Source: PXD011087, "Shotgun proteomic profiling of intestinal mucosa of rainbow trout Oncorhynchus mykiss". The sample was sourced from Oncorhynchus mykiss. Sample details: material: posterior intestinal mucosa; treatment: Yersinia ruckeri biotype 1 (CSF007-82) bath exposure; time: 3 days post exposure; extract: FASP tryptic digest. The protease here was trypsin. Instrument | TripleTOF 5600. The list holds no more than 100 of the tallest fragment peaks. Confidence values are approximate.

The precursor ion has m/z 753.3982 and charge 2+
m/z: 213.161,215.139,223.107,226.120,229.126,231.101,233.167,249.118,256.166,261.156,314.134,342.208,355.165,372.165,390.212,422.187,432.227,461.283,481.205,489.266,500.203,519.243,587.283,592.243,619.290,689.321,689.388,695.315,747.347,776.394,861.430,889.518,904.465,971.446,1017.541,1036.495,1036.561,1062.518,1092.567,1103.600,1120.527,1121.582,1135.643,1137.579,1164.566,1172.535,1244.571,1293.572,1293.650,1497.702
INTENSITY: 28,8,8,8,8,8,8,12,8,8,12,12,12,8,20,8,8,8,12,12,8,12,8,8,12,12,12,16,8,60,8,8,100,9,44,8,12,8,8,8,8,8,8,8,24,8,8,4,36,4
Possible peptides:
#1 VLEFIQSGISEGAR (99%)
Modifications: none | Molecular formula: C66H108N18O22 | Calculated mass: 1504.7886 Da | Precursor mass error: -4.5 ppm | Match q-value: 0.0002 | Neutral mass: 1504.782 Da | Residues the ladder does not order: V1-L2, S7-I9, E11-R14
Ions assigned: b2+ (213.16), y2-NH3+ (229.13), b3+ (342.21), y4+ (432.23), b4+ (489.27), y5+ (519.24), y8+ (776.39), y9+ (904.47), y10+ (1017.54), y12+ (1293.65)